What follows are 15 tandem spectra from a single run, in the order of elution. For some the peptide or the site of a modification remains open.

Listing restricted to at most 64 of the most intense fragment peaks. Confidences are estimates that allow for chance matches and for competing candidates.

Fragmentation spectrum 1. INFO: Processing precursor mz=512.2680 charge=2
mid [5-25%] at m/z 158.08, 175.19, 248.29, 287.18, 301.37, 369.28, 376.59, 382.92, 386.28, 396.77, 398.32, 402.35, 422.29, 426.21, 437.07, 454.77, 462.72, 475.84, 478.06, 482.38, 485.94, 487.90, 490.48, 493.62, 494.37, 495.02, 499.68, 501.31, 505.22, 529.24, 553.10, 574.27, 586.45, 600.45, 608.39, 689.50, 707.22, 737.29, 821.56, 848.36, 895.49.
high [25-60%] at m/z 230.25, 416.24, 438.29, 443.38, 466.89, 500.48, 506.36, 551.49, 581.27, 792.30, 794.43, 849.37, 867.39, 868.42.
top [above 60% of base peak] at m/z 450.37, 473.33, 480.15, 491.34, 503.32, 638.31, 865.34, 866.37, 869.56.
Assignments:
175.19 y1
386.28 y4
443.38 y5
574.27 y6
737.29 y7
287.18 b1
450.37 b2
581.27 b3
638.31 b4
792.30 b6
849.37 b7
158.08 y1-NH3
426.21 y5-NH3
422.29 a2
369.28 y7++ or y4-NH3
503.32 precursor-H2O++
Suggested sequence: [+229.1629]-GYMGPGGR
Posterior probability: 0.75

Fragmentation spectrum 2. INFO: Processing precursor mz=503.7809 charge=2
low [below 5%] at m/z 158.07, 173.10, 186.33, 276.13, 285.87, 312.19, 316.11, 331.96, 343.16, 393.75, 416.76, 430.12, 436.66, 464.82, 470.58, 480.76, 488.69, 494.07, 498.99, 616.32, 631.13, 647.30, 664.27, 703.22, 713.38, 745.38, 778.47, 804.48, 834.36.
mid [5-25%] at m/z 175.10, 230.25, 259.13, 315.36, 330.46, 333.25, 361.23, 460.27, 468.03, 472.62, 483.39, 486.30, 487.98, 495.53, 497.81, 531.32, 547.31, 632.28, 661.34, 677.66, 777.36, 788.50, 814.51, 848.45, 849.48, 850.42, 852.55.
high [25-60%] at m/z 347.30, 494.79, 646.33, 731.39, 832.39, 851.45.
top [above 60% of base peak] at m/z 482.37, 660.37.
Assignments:
175.10 y1
276.13 y2
347.30 y3
547.31 y5
646.33 y6
361.23 b1
460.27 b2
531.32 b3
660.37 b4
731.39 b5
832.39 b6
158.07 y1-NH3
259.13 y2-NH3
713.38 b5-H2O
814.51 b6-H2O
333.25 a1
804.48 a6
494.79 precursor-H2O++
647.30 y6 iso1
661.34 b4 iso1
Suggested sequence: [+229.1629]-MVAEATR
Posterior probability: 0.90
Theoretical neutral mass: 1005.5480 Da | Bonds covered: 6 of 6

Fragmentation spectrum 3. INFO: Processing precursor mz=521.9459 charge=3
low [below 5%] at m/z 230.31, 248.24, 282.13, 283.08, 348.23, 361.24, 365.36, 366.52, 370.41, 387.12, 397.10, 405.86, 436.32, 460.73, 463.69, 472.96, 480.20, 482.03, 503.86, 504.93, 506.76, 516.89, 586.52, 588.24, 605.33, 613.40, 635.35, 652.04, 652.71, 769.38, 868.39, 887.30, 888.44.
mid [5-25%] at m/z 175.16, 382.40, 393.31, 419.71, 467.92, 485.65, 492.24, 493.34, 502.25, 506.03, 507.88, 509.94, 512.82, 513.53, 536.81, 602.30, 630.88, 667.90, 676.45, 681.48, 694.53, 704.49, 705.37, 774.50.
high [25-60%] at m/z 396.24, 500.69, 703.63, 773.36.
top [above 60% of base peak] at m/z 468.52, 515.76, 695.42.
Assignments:
175.16 y1
361.24 y3
492.24 y4
605.33 y5
676.45 y6
773.36 y7
586.52 y10++
393.31 b1
635.35 b3
396.24 b4++
536.81 b7++
602.30 b8++
630.88 b9++
695.42 b10++
365.36 a1
774.50 y7 iso1
Suggested sequence: [+229.1629]-YQNRPALMGER
Posterior probability: 0.95
Theoretical neutral mass: 1562.8190 Da | Bonds covered: 9 of 10

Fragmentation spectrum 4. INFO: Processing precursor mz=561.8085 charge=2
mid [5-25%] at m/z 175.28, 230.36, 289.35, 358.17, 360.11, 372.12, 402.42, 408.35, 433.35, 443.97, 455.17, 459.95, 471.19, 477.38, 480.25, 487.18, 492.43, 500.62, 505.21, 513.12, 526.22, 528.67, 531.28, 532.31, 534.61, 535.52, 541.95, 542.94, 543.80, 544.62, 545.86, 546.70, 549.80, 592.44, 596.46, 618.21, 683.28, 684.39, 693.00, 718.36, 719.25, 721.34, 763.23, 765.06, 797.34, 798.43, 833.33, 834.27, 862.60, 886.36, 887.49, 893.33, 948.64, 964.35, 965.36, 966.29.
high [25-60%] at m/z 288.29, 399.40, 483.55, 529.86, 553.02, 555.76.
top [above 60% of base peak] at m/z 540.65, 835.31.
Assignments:
175.28 y1
288.29 y2
402.42 y3
531.28 y4
618.21 y5
358.17 b1
505.21 b2
592.44 b3
721.34 b4
835.31 b5
948.64 b6
513.12 y4-H2O
487.18 b2-H2O
477.38 a2
553.02 precursor-H2O++
Suggested sequence: [+229.1629]-QFSENLR
Posterior probability: 0.85
Theoretical neutral mass: 1121.6032 Da | Bonds covered: 6 of 6

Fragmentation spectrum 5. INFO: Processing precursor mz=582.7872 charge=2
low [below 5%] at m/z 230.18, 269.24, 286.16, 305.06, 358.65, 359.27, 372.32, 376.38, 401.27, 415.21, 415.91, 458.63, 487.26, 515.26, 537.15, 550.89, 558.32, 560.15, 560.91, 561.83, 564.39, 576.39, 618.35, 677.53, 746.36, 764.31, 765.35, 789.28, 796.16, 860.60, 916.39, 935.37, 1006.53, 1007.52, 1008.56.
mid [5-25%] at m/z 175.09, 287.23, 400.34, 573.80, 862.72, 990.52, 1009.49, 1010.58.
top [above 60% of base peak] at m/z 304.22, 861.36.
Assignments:
175.09 y1
304.22 y2
765.35 y5
287.23 b1
400.34 b2
746.36 b4
861.36 b5
990.52 b6
286.16 y2-H2O
372.32 a2
558.32 a3
573.80 precursor-H2O++
Suggested sequence: [+229.1629]-GIWC[+57.0215]DER
Posterior probability: 0.75

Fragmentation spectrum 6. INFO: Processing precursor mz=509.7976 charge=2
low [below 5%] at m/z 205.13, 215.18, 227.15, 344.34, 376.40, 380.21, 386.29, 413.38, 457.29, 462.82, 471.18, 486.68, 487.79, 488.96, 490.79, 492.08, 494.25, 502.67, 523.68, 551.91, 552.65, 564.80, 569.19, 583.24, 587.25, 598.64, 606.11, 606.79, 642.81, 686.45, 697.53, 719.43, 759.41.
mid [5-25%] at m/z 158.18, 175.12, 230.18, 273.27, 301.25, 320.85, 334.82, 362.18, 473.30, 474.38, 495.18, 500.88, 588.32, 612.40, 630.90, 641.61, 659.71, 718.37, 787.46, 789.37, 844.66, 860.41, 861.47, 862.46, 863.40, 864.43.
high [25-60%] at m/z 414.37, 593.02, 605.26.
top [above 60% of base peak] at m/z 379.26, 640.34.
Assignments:
175.12 y1
379.26 y3
605.26 y5
718.37 y6
301.25 b1
414.37 b2
640.34 b4
787.46 b5
158.18 y1-NH3
215.18 y2-NH3
362.18 y3-NH3
587.25 y5-H2O
588.32 y5-NH3
273.27 a1
386.29 a2
612.40 a4
500.88 precursor-H2O++
380.21 y3 iso1
606.11 y5 iso1
719.43 y6 iso1
Suggested sequence: [+229.1629]-ALPEFGR
Posterior probability: 0.80

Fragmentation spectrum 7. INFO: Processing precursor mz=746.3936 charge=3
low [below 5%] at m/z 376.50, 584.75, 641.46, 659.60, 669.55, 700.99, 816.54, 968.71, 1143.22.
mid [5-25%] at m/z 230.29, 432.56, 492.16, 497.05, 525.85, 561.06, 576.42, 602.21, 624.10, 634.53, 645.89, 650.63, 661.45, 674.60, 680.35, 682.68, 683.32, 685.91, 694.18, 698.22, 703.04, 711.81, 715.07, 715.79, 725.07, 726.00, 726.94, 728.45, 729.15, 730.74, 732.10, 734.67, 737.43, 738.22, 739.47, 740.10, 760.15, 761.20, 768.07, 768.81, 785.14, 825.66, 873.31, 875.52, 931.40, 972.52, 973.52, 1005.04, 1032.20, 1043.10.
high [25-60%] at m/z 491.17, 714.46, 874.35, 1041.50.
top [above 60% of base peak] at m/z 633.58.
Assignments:
491.17 y4
760.15 y7
873.31 y8
972.52 y9
432.56 b3++
497.05 b4++
633.58 b7++
682.68 b8++
739.47 b9++
768.07 b10++
816.54 b11++
874.35 b12++
1032.20 b15++
730.74 b9-H2O++ or b9-NH3++
492.16 y4 iso1
761.20 y7 iso1
973.52 y9 iso1
Suggested sequence: [+229.1629]-FK[+229.1629]EEGTDVIGPDGMQR
Posterior probability: 0.98
Theoretical neutral mass: 2236.1564 Da | Bonds covered: 9 of 15

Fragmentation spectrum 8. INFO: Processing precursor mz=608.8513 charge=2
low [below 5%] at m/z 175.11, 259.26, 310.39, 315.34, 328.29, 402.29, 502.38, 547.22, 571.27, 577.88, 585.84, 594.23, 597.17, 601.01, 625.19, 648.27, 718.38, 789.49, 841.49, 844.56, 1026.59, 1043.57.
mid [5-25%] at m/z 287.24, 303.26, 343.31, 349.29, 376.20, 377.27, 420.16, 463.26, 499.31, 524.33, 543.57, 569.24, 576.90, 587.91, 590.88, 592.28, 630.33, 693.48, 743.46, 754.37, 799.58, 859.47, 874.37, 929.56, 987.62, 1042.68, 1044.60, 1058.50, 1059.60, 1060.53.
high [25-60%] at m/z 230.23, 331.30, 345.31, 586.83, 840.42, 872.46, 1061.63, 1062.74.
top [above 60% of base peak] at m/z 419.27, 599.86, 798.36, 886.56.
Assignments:
175.11 y1
345.31 y3
718.38 y6
789.49 y7
886.56 y8
331.30 b1
499.31 b3
630.33 b4
743.46 b5
872.46 b6
929.56 b7
1042.68 b8
328.29 y3-NH3
303.26 a1
844.56 a6
599.86 precursor-H2O++
1043.57 b8 iso1
Suggested sequence: [+229.1629]-TPAMIEGLR
Posterior probability: 0.95
Theoretical neutral mass: 1215.6848 Da | Bonds covered: 8 of 8

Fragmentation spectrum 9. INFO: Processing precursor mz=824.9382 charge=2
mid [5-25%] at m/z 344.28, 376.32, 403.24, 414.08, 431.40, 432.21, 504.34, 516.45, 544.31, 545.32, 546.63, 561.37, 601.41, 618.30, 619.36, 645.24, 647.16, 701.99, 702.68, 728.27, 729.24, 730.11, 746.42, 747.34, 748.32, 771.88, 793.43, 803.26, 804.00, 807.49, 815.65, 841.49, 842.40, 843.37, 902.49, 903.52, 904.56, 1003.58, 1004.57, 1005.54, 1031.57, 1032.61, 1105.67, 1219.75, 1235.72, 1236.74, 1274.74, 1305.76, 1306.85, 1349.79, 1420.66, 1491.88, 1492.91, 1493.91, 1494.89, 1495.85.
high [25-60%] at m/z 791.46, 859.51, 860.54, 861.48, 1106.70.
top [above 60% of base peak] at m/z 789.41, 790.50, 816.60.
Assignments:
618.30 y5
747.34 y6
1235.72 y10
414.08 b2
902.49 b6
1031.57 b7
504.34 y4-NH3
601.41 y5-NH3
1003.58 a7
1032.61 b7 iso1
Suggested sequence: [+229.1629]-ALC[+57.0215]QLSEPQFAR
Posterior probability: 0.65

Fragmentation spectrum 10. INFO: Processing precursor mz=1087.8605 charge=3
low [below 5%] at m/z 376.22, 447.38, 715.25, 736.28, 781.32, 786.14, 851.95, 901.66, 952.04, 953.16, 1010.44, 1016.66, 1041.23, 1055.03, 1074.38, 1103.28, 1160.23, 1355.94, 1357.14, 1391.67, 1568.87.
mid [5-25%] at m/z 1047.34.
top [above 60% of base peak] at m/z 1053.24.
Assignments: none
Suggested sequence: unidentified

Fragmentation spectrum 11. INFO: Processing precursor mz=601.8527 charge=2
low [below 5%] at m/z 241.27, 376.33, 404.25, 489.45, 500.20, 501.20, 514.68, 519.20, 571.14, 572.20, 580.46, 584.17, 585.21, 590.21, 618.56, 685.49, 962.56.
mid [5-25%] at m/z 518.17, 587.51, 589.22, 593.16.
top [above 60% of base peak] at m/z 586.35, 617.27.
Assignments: none
Suggested sequence: no confident match

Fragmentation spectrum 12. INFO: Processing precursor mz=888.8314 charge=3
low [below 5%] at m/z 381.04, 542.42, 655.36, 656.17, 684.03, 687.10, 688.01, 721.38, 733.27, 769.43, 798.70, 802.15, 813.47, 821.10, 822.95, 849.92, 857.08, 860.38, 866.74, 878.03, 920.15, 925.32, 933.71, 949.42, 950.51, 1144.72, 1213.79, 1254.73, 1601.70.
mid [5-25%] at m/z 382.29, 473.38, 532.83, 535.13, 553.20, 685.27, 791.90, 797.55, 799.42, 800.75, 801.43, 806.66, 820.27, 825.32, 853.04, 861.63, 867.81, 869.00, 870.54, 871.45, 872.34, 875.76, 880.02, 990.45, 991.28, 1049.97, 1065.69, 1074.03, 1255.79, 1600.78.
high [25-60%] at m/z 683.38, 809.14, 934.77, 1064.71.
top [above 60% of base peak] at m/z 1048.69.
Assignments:
473.38 y2
683.38 y4
797.55 y5
1064.71 y8
532.83 y8++
809.14 y14++
949.42 b7
1048.69 b8
1600.78 b14
934.77 b17++
791.90 b14-H2O++
800.75 b14++ or y14-NH3++
798.70 y5 iso1
1065.69 y8 iso1
1601.70 b14 iso1
Suggested sequence: [+229.1629]-QTQSGAFVPPADTAPAVNPLPK[+229.1629]
Posterior probability: 0.90
Theoretical neutral mass: 2663.4688 Da | Bonds covered: 6 of 21

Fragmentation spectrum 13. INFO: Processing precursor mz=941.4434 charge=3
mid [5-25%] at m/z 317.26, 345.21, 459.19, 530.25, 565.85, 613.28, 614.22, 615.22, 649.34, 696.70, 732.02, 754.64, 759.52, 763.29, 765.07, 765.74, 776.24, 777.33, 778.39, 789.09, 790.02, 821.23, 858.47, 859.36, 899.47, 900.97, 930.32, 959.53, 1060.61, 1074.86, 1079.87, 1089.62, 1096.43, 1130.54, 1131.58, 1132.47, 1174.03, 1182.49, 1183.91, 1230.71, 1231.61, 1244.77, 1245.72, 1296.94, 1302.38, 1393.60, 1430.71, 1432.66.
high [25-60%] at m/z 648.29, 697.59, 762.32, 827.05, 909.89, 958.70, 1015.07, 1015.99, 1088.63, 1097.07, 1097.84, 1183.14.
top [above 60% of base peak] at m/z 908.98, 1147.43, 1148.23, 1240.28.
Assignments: none
Suggested sequence: unknown

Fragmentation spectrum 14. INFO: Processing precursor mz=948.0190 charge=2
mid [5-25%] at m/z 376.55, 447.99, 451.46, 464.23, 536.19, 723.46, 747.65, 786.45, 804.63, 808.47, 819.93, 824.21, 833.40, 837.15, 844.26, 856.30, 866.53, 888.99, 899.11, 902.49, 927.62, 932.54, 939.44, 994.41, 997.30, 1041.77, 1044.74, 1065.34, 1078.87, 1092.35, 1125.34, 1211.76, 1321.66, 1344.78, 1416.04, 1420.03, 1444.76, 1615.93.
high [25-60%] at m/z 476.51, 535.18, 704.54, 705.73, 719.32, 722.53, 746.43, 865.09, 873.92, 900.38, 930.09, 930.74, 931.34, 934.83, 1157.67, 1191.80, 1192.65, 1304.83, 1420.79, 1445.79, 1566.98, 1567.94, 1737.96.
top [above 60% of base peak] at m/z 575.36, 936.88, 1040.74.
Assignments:
451.46 y3
1191.80 y10
1566.98 y13
476.51 b2
704.54 b4
1044.74 a8
939.44 precursor-H2O++
705.73 b4 iso1
Suggested sequence: [+229.1629]-VFVEPTGLAWDYLR
Posterior probability: 0.35

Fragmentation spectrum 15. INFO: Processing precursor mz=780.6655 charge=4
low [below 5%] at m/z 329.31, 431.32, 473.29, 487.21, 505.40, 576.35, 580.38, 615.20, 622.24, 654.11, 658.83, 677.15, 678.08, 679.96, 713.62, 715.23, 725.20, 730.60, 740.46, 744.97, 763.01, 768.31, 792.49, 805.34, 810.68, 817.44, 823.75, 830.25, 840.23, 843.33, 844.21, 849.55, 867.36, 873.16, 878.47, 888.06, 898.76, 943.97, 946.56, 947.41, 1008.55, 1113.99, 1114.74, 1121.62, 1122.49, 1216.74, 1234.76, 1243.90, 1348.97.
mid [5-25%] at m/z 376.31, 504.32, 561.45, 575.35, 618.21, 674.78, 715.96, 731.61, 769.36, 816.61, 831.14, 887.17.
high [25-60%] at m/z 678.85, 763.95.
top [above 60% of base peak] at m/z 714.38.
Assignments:
376.31 y1
504.32 y2
575.35 y3
887.17 y15++
1008.55 b6
561.45 b7++
618.21 b8++
946.56 b14++
1114.74 y9-NH3
763.95 y13-H2O++
714.38 b4-H2O
674.78 b9++ or y4
576.35 y3 iso1
715.23 b4-H2O iso1
Suggested sequence: [+229.1629]-C[+57.0215]QVDFEILIIDDNSPDGTLAVAQK[+229.1629]
Posterior probability: 0.98
Theoretical neutral mass: 3118.6262 Da | Bonds covered: 8 of 23

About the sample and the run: Taxon: Paratrimastix pyriformis. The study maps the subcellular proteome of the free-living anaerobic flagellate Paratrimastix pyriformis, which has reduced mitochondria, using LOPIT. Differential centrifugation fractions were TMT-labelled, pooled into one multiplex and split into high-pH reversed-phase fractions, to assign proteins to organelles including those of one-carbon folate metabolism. Protein digestion was performed with trypsin. Acquired on Orbitrap Fusion with CID. Fragment masses are of low resolution, good to about 0.5 m/z.